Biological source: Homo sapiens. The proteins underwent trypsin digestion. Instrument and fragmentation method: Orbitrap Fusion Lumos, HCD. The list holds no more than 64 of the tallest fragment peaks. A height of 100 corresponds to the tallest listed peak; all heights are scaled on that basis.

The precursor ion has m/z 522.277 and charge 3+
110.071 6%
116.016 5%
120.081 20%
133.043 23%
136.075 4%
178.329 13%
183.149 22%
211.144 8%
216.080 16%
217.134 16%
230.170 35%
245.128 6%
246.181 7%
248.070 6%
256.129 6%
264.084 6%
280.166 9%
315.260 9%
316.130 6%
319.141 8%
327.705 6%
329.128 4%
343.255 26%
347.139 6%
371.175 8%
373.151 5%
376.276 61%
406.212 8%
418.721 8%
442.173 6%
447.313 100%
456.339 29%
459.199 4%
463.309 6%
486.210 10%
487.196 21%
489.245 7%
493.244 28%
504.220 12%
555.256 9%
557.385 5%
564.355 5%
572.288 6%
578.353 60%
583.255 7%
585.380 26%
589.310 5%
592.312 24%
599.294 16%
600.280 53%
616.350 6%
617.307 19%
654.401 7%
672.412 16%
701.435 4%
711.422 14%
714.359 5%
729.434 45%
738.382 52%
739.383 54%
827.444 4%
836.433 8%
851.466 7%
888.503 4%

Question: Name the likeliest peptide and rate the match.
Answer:
- QGFGNLPIC(+57.02)MAK(+229.16): near certain, 99%

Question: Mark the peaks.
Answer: 120.081 [imm(F)], 133.043 [imm(C(cam))], 183.149 [internal-LP-CO], 211.144 [internal-LP], 230.170 [cleaved tag], 316.130 [b3-NH3+], 319.141 [internal-FGN], 371.175 [internal-PIC(+57.02)], 373.151 [b4-NH3+], 376.276 [y1+], 447.313 [y2+], 486.210 [b5-H2O+], 487.196 [b5-NH3+], 504.220 [b5+], 578.353 [y3+], 589.310 [a6+], 599.294 [b6-H2O+], 600.280 [b6-NH3+], 617.307 [b6+], 714.359 [b7+], 738.382 [y4+], 827.444 [b8+], 851.466 [y5+]

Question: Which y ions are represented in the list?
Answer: y1, y2, y3, y4 and y5.

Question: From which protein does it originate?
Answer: C-1-tetrahydrofolate synthase, cytoplasmic (MTHFD1, P11586), residues 855 to 866 (shared; other genes: 1).

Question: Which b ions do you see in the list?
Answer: b5, b6, b7 and b8.

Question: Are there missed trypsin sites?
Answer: No.